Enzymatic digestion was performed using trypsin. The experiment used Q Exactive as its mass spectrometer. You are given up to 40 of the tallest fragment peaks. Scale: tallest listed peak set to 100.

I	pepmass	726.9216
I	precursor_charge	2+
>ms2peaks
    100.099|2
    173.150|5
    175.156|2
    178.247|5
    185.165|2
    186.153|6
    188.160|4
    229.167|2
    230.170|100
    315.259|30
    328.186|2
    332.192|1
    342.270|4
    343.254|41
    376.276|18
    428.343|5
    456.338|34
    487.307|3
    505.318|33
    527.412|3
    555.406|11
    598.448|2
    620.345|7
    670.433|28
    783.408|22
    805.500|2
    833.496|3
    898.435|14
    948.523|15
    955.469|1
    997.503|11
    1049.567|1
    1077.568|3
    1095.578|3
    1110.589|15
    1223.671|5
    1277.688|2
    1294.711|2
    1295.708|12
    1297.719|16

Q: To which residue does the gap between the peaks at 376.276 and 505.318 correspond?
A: For a gap of 129.042, the match is glutamate (E), with residue mass 129.043.

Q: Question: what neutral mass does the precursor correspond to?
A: Neutral mass: 1451.829 Da; formula: (m/z − 1.00728) × 2.

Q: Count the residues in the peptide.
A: It has 8 residues.

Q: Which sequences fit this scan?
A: (tmt)-ILVDYDEK(tmt) 99%

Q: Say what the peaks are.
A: {"cleaved tag": 230.170, "a1": 315.259, "internal-LVD": 328.186, "b1": 343.254, "y1": 376.276, "a2": 428.343, "b2": 456.338, "y2-H2O": 487.307, "y2": 505.318, "a3": 527.412, "b3": 555.406, "y3": 620.345, "b4": 670.433, "y4": 783.408, "a5": 805.500, "b5": 833.496, "y5": 898.435, "b6": 948.523, "y6": 997.503, "a7": 1049.567, "b7": 1077.568, "y7": 1110.589}

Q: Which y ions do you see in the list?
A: y1, y2, y3, y4, y5, y6 and y7.